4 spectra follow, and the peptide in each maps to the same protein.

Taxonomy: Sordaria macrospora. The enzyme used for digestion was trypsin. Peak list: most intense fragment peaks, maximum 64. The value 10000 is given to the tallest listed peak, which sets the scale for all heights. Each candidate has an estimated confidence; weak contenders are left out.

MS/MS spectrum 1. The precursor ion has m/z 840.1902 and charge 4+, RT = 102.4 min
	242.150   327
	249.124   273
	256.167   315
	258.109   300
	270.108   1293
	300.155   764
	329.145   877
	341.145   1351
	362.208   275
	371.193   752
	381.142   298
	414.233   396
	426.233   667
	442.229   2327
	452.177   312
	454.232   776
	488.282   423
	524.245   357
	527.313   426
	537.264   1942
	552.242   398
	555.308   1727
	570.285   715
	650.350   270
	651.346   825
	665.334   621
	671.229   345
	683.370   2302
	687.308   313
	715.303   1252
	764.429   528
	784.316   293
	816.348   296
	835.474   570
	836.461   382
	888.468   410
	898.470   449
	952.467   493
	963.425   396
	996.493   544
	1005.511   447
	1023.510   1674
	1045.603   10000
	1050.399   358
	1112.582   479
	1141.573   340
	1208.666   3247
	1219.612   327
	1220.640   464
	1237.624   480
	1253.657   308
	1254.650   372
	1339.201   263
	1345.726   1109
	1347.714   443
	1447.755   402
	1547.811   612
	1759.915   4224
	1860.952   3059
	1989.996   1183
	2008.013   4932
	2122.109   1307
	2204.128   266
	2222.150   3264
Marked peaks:
  488.282 y4
  651.346 y5
  764.429 y6
  835.474 y7
  1045.603 y9
  1208.666 y10
  1345.726 y11
  1547.811 y13
  1759.915 y15
  1860.952 y16
  2008.013 y17
  2222.150 y19
  256.167 b3
  371.193 b4
  442.229 b5
  555.308 b6
  683.370 b7
  952.467 b10
  1023.510 b11
  1989.996 y17-H2O
  2204.128 y19-H2O
  414.233 a5
  242.150 int(LQ)
  249.124 int(FT)
  270.108 int(PGD)
  300.155 int(AID)
  341.145 int(PGDA)
  362.208 int(TIF)
  454.232 int(PGDAI)
  552.242 int(PDTTH)
  715.303 int(PDTTHY)
Top candidate: AAIDALQPGDAITIFTPDTTHYPIALYAIER
Confidence: almost certain, 99%

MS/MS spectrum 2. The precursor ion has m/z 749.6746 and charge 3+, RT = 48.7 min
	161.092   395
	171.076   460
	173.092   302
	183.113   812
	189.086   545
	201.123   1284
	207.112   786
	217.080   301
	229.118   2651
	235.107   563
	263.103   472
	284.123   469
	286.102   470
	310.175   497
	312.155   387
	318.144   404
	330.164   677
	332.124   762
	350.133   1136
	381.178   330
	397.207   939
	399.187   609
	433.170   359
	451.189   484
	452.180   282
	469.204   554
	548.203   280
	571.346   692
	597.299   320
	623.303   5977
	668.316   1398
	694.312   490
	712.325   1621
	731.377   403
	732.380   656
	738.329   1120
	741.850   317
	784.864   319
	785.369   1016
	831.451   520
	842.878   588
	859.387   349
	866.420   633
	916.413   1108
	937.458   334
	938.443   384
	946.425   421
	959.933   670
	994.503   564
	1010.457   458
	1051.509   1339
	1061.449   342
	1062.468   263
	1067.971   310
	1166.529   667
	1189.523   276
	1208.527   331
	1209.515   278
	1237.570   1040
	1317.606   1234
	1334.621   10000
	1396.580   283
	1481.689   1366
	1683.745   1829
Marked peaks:
  310.175 y2
  397.207 y3
  623.303 y5
  312.155 y5++
  738.329 y6
  866.420 y7
  937.458 y8
  1051.509 y9
  1166.529 y10
  1237.570 y11
  1334.621 y12
  1481.689 y13
  784.864 y14++
  1683.745 y15
  229.118 b2
  330.164 b3
  399.187 b4-H2O
  201.123 a2
  161.092 int(TS-CO)
  171.076 int(TS-H2O)
  189.086 int(TS)
  207.112 int(SF-CO)
  217.080 int(DT)
  235.107 int(SF)
  263.103 int(FD)
  284.123 int(PAD)
  332.124 int(SFD-H2O)
  350.133 int(SFD)
  469.204 int(PADNA)
  597.299 int(PADNAK)
Top candidate: LDTSFDSFPADNAKDPESYK
Confidence: almost certain, 99%

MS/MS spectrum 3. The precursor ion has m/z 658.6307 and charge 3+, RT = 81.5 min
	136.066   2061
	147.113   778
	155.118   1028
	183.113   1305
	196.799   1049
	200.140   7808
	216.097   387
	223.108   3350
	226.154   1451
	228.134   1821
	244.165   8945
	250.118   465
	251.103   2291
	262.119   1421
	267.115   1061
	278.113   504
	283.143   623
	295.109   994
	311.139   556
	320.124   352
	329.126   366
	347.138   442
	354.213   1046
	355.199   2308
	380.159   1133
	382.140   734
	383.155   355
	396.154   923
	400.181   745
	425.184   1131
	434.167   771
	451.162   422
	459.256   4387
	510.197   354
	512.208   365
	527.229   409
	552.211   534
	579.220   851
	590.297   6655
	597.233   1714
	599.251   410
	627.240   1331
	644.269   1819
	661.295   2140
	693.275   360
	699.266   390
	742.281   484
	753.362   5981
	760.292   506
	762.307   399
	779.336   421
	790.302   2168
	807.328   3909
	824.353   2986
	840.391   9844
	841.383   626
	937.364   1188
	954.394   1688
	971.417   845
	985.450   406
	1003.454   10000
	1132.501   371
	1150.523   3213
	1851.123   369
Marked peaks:
  147.113 y1
  244.165 y2
  459.256 y4
  590.297 y5
  753.362 y6
  840.391 y7
  1003.454 y8
  1150.523 y9
  228.134 b2
  400.181 b4
  661.295 b6
  824.353 b7
  971.417 b8
  226.154 y2-H2O
  354.213 y3-H2O
  355.199 y3-NH3
  985.450 y8-H2O
  779.336 y12-NH3++
  383.155 b4-NH3
  644.269 b6-NH3
  807.328 b7-NH3
  954.394 b8-NH3
  200.140 a2
  216.097 int(SQ)
  223.108 int(YS-CO)
  250.118 int(NY-CO)
  251.103 int(YS)
  262.119 int(FN)
  267.115 int(YM-CO)
  278.113 int(NY)
  283.143 int(YF-CO)
  295.109 int(YM)
  311.139 int(YF)
  320.124 int(GDF)
  329.126 int(MSQ-H2O)
  347.138 int(MSQ)
  382.140 int(SYM)
  425.184 int(FNY)
  434.167 int(GDFN)
Top candidate: NLGDFNYFYSYMSQPK
Confidence: almost certain, 99%

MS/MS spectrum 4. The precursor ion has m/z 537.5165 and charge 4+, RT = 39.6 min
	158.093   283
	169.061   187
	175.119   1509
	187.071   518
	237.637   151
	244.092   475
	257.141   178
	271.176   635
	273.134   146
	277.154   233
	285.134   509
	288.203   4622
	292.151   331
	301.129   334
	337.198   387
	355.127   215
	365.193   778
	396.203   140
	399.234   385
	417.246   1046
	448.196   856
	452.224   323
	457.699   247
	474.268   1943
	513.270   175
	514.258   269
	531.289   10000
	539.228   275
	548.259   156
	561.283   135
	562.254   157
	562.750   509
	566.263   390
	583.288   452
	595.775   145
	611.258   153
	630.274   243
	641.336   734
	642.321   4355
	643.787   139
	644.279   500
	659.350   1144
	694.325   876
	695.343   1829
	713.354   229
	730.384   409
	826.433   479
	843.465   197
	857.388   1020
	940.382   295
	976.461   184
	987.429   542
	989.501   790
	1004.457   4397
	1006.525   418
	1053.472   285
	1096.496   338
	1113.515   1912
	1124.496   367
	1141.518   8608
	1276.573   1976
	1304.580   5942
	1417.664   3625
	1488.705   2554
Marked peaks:
  175.119 y1
  288.203 y2
  417.246 y3
  474.268 y4
  237.637 y4++
  531.289 y5
  659.350 y6
  730.384 y7
  843.465 y8
  1006.525 y9
  365.193 b4
  452.224 b5
  566.263 b6
  694.325 b7
  857.388 b8
  1004.457 b9
  1141.518 b10
  1304.580 b11
  1417.664 b12
  1488.705 b13
  158.093 y1-NH3
  271.176 y2-NH3
  399.234 y3-H2O
  514.258 y5-NH3
  257.141 y5-H2O++
  641.336 y6-H2O
  642.321 y6-NH3
  713.354 y7-NH3
  826.433 y8-NH3
  989.501 y9-NH3
  548.259 b6-H2O
  987.429 b9-NH3
  1124.496 b10-NH3
  562.254 b10-H2O++
  562.750 b10-NH3++
  643.787 b11-H2O++
  644.279 b11-NH3++
  337.198 a4
  976.461 a9
  1113.515 a10
  169.061 int(GE-H2O)
  187.071 int(GE)
  244.092 int(GGE)
  273.134 int(HY-CO)
  277.154 int(YL)
  285.134 int(FH)
  301.129 int(HY)
  448.196 int(YFH)
  561.283 int(FHYL)
  611.258 int(YFHY)
Top candidate: AGVHSNQYFHYLAQGGEIR
Confidence: almost certain, 99%

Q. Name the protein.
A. Gfo/Idh/MocA-like oxidoreductase N-terminal domain-containing protein (SMACR_06595, A0A8S8ZXE7).

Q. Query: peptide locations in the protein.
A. LDTSFDSFPADNAKDPESYK (78-97), AAIDALQPGDAITIFTPDTTHYPIALYAIER (98-128), NLGDFNYFYSYMSQPK (180-195), AGVHSNQYFHYLAQGGEIR (289-307).

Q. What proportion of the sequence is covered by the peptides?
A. Covered: 86 of 417 residues = 21%.